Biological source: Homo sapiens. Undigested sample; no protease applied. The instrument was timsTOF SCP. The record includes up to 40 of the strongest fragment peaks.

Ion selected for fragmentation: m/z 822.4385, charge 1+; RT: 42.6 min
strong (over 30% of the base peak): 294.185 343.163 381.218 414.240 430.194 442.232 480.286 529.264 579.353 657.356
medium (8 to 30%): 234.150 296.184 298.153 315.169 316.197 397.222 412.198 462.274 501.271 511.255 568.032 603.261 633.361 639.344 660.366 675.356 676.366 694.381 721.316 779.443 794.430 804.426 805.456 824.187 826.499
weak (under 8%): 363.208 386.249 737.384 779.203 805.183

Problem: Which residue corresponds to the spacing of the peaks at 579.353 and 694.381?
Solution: It works out to 115.028, which fits aspartate (D) (residue mass 115.027).

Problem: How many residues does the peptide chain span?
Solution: 8 residues long.

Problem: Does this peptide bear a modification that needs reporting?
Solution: No reportable modification.

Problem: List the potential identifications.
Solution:
1. GADVVSKF [99%]

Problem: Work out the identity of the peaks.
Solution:
ion	m/z
b5	442.232
b7	657.356
y3	381.218
b6	529.264
y4	480.286
b4	343.163
a5	414.240
y2	294.185
y5	579.353
p-H2O	804.426
y6-H2O	676.366
b7-H2O	639.344
a4	315.169
a6	501.271
y4-H2O	462.274
y6	694.381
b6-H2O	511.255
y3-H2O	363.208

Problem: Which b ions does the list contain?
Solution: b4, b5, b6 and b7.

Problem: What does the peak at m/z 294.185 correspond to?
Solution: At m/z 294.185 the ion is y2, which denotes the last 2 residues (KF), charge 1+.